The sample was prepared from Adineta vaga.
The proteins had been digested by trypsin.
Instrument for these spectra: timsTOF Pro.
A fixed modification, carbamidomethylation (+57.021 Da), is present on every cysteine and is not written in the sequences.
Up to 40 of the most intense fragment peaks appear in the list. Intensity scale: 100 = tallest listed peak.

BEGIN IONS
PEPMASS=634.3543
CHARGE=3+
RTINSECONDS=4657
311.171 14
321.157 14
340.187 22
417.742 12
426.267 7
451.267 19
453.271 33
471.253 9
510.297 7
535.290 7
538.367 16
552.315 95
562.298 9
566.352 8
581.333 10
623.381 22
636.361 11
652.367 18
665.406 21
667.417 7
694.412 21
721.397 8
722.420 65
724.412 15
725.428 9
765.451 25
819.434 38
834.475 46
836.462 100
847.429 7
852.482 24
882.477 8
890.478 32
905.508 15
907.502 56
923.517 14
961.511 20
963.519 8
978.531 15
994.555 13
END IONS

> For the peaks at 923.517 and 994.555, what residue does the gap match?
That is a gap of 71.038, so it matches alanine (A) (residue mass 71.037).

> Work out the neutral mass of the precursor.
Subtract 1.00728 from the m/z and multiply the result by 3: 1900.041 Da.

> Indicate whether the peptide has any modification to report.
No modification to report.

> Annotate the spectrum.
836.462	y7
552.315	y4
722.420	y6
907.502	y8
834.475	b9-H2O
819.434	y7-NH3
453.271	b4
890.478	y8-NH3
765.451	b8
852.482	b9
340.187	internal PLE
623.381	b6
694.412	b7
665.406	y5
961.511	y9-NH3
451.267	y3
905.508	b10-H2O
978.531	y9
321.157	y2-NH3
923.517	b10
994.555	b11
581.333	internal PLEIGA
566.352	b5
535.290	y4-NH3
510.297	internal PLEIG

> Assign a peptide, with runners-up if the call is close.
IPLEIGAASAAANGLTLYR
Est. probability: 99%